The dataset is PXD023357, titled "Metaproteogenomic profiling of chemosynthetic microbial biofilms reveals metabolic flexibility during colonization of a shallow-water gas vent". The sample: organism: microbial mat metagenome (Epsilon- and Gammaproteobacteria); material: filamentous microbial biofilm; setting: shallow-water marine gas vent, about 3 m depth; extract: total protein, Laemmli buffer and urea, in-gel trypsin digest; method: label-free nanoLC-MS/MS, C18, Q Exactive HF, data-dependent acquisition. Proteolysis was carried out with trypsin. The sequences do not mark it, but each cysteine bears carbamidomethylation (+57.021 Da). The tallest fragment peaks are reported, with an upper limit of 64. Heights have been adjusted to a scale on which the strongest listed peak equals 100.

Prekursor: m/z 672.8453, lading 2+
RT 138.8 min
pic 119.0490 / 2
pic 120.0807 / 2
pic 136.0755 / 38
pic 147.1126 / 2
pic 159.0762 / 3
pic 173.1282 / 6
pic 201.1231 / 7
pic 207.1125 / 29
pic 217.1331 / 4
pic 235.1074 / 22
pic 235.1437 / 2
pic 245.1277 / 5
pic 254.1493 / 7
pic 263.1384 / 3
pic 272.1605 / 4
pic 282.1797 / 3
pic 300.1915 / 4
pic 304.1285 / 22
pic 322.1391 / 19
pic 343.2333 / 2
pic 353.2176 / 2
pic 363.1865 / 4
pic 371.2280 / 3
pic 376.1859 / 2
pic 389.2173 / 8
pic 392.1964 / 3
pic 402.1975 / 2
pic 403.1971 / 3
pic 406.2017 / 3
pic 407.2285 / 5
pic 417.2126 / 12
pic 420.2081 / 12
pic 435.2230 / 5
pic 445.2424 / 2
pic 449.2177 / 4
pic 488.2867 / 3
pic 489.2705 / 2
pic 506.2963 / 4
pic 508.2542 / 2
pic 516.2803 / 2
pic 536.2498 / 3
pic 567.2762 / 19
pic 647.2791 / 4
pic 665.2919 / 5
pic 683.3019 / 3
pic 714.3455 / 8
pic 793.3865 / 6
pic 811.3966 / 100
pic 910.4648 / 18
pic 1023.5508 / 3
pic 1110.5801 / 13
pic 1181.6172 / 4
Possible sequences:
1. YASLVPFFGSEK 99%
Chemical formula: C65H93N13O18
Precursor mass error: -0.1 ppm
Matched intensity: 90%
Cleavages seen: 10 of 11
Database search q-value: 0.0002
Assigned peaks:
ion	m/z
y7+	811.3966
Imm-Y	136.0755
a2+	207.1125
b3-H2O+	304.1285
b2+	235.1074
b3+	322.1391
y5+	567.2762
y8+	910.4648
y10+	1110.5801
b4-H2O+	417.2126
y4+	420.2081
y6+	714.3455
SL internal	201.1231
ASL-H2O internal	254.1493
y7-H2O+	793.3865
SL-CO internal	173.1282
a4+	407.2285
PF internal	245.1277
PFFGSE internal	665.2919
b4+	435.2230
PF-CO internal	217.1331
PFFG internal	449.2177
SLV internal	300.1915
y3+	363.1865
ASL internal	272.1605
y11+	1181.6172
ASLV internal	371.2280
PFFGS internal	536.2498
y9+	1023.5508
SLV-H2O internal	282.1797
y7++	406.2017
AS internal	159.0762
PFF internal	392.1964
Imm-F	120.0807
y1+	147.1126
b5-H2O+	516.2803
y4-H2O+	402.1975